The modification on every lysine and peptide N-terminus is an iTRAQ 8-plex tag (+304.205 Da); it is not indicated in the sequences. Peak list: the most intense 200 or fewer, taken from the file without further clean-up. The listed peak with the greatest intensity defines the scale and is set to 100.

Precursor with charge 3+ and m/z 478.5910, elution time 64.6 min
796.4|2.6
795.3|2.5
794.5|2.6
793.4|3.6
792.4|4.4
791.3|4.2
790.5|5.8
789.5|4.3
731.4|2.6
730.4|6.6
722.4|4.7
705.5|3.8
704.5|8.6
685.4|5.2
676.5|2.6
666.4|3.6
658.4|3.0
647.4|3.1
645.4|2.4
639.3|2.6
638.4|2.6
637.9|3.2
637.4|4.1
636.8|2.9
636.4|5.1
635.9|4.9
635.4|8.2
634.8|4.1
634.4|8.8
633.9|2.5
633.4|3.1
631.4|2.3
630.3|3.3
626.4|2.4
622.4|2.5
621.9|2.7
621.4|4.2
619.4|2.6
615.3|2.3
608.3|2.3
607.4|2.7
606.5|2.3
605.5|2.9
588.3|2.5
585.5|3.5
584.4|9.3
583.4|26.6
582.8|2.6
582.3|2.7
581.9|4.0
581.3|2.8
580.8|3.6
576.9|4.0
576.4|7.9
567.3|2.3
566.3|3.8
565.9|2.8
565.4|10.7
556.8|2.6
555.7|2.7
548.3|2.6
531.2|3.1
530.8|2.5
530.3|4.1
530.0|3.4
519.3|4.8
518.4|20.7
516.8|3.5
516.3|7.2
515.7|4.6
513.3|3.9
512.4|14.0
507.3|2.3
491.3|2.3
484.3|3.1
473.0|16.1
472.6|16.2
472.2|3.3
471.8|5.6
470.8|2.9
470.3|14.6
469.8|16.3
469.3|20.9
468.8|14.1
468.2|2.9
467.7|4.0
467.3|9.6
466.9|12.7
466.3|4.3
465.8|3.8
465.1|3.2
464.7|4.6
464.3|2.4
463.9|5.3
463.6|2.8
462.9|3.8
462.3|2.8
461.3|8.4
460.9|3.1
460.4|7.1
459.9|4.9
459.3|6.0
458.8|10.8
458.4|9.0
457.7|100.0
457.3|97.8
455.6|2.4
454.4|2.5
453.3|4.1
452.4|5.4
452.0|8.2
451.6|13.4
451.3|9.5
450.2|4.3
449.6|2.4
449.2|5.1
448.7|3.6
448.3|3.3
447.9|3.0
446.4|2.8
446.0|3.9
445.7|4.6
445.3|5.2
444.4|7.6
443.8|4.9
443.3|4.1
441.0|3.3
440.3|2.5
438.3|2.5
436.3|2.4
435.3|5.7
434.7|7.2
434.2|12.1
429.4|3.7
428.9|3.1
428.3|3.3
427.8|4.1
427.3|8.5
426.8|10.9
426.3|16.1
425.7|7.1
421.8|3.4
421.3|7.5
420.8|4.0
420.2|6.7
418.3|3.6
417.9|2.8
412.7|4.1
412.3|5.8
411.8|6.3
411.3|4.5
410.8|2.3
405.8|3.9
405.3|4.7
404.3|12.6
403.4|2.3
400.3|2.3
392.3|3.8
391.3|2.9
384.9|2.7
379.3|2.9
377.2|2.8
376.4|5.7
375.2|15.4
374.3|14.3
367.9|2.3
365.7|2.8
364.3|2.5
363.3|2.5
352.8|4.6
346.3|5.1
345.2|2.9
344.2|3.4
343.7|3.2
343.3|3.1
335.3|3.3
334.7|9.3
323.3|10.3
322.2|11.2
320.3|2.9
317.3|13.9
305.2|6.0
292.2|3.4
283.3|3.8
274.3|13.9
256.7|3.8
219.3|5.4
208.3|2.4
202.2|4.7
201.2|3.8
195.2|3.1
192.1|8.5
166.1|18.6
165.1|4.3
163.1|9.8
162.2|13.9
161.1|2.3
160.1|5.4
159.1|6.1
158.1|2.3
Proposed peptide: VNWM(+15.99)AHTVR, 99%
PTMs: oxidation on M4; Backbone bonds with an ion: 7 of 8; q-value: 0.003; Precursor neutral mass: 1432.751 Da; Order taken from the database: V8-R9
Ion assignments:
  159.1 imm(W)
  274.3 y2
  375.2 y3
  404.3 b1
  405.3 b1 iso1
  426.3 b4(2+)
  512.4 y4
  513.3 y4 iso1
  518.4 b2
  519.3 b2 iso1
  583.4 y5
  584.4 y5 iso1
  704.5 b3
  705.5 b3 iso1
  730.4 y6
  731.4 y6 iso1

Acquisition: Taxon: Mus musculus. The study asks which proteins bind neuronal PI3K in response to astrocyte-secreted signals. Sample conditions: strain: Ht22; material: cells; extract: PI3K p85 immunoprecipitate; mixed channels: astrocyte conditioned media x3, cell-free media x3, blocking-peptide negative control. Proteolytic enzyme: trypsin. The mass spectrometer used was Orbitrap Fusion, with CID as the fragmentation method. Low-resolution MS/MS; allow 0.5 m/z on fragment masses.